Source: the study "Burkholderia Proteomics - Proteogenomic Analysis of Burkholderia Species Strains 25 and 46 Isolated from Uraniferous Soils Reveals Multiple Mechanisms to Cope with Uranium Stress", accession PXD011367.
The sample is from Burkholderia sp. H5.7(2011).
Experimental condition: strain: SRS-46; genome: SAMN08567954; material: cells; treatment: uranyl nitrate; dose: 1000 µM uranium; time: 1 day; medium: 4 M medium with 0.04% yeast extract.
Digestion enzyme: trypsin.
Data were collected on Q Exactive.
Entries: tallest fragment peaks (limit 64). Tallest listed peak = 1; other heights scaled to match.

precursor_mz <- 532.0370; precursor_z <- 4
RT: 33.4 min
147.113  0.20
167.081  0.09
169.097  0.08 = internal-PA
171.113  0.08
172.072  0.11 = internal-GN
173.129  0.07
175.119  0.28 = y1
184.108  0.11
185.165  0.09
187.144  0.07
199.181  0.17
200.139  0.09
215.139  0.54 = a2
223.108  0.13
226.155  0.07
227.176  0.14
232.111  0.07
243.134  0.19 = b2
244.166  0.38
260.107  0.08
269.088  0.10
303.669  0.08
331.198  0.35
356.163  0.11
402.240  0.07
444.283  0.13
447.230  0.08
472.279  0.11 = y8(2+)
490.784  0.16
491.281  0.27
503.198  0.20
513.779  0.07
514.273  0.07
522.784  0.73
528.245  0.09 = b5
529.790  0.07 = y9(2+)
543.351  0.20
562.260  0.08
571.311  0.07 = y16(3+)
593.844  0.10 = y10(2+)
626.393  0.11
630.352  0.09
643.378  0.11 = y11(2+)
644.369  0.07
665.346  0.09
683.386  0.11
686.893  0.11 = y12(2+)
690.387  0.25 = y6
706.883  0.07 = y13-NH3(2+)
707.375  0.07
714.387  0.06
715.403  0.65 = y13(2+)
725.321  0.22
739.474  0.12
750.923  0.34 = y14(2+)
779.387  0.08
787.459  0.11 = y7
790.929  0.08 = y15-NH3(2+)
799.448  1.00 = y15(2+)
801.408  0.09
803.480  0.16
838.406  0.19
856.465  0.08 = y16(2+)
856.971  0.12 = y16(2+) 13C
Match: LEGNNPAGSVKDRPALSMIR [99%]
Molecular formula: C89H153N29O29S | Error: +3.7 ppm | Matched intensity: 43% | Neutral mass: 2124.119 Da | Order not shown by the fragments: L1-E2, G3-N4, A15-I19